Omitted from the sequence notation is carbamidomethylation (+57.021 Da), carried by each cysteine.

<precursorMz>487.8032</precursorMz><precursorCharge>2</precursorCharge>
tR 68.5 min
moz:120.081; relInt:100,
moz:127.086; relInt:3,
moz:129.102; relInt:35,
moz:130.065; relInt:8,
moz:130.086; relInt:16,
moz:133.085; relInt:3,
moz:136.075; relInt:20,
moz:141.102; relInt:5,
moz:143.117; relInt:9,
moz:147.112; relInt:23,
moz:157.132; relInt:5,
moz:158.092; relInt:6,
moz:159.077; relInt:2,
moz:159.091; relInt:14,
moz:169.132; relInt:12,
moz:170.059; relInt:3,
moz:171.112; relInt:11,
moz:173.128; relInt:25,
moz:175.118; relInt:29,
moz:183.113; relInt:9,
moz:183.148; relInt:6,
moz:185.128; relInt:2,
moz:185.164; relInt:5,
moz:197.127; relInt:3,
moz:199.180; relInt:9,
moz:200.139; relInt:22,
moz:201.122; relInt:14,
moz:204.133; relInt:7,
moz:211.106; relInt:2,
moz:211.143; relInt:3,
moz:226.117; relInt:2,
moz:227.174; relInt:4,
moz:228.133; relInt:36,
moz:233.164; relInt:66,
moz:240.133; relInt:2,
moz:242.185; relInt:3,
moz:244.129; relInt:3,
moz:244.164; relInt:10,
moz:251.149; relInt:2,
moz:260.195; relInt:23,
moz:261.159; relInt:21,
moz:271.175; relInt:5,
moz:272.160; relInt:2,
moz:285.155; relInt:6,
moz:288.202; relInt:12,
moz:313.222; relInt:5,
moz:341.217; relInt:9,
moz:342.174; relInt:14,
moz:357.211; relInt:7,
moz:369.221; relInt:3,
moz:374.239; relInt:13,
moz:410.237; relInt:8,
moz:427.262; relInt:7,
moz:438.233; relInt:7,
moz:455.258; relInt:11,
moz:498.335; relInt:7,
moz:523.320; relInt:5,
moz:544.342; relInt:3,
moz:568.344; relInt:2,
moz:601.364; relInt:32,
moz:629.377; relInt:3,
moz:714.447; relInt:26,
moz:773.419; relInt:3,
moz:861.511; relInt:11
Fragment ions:
- Imm-F, 120.081
- a2, 233.164
- internal LN, 228.133
- y1-H2O, 129.102
- b6, 601.364
- y7, 714.447
- y1, 147.112
- y2, 260.195
- internal LN-CO, 200.139
- b2, 261.159
- y1-NH3, 130.086
- internal GGLN, 342.174
- b3, 374.239
- y8, 861.511
- internal IG, 171.112
- y4^2+, 244.164
- internal LNI, 341.217
- internal IG-CO, 143.117
- y3-NH3, 357.211
- internal GLN, 285.155
- y2-H2O, 242.185
- y5, 544.342
Assignment: IFIGGLNIK (firm, 99%)
Modifications: none; Calculated mass: 973.5961 Da; Precursor error: -4.3 ppm; Share of listed intensity explained: 63%; Cleavages seen: 8 of 8

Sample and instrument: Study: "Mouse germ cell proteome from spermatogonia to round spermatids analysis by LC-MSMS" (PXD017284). The sample under study is from Mus musculus. Protease: trypsin. For these measurements the instrument was Q Exactive HF and fragmentation was done by HCD.